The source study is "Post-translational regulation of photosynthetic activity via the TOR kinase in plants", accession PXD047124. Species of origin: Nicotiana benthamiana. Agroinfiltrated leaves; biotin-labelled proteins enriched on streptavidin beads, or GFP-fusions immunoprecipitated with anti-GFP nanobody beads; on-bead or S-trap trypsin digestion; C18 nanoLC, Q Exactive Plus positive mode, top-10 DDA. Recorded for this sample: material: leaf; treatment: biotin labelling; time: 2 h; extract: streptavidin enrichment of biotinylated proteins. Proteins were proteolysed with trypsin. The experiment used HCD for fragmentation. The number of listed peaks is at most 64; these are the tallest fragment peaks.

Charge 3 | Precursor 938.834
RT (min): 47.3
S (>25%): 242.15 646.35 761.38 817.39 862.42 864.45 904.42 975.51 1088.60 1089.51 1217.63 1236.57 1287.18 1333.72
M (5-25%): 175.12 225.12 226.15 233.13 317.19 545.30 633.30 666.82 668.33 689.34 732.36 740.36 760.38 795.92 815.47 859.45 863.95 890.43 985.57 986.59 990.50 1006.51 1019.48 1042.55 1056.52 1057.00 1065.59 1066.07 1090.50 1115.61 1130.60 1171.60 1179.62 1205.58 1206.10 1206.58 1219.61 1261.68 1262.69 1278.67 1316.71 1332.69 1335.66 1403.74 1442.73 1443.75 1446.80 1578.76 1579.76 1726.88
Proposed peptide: LQGGTVESPKPGFISVEILTDTVEAAR (confidence 99%)
PTMs: none; Bond coverage: 13 of 26; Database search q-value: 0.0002; Precursor neutral mass: 2813.480 Da; Order taken from the database: L1-Q2, G3-T5, V6-I14, V23-E24
Peaks accounted for: 175.12: y1 | 317.19: y3 | 545.30: y5 | 646.35: y6 | 761.38: y7 | 862.42: y8 | 975.51: y9 | 1088.60: y10 | 1217.63: y11 | 1316.71: y12 | 1403.74: y13 | 1179.62: y22^2 | 1287.18: y25^2 | 242.15: b2 | 1726.88: b17 | 863.95: b17^2 | 1278.67: y25-17^2 | 225.12: b2-17 | 226.15: int(PK) | 864.45: b17^2+i